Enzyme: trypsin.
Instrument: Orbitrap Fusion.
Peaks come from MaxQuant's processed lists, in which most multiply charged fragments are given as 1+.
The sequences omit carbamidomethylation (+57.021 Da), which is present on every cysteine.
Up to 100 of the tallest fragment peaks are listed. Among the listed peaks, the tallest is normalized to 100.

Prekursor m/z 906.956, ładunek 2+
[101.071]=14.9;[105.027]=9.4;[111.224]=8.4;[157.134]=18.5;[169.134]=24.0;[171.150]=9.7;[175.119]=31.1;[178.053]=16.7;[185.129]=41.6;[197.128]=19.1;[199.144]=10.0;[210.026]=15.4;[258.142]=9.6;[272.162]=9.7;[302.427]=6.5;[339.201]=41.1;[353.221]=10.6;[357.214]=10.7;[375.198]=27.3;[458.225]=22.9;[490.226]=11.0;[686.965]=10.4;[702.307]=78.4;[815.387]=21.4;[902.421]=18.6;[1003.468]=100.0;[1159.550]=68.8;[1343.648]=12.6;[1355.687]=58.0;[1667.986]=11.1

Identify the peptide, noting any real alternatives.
{"LAADSPVGVTSLPDDAER": "99%"}

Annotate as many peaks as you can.
157.134	a2
169.134	internal PV-CO
175.119	y1
185.129	b2
197.128	internal PV
353.221	internal PVGV
357.214	internal VGVT
375.198	y3
458.225	b5
490.226	y4
702.307	y6
815.387	y7
902.421	y8
1003.468	y9
1159.550	y11
1355.687	y13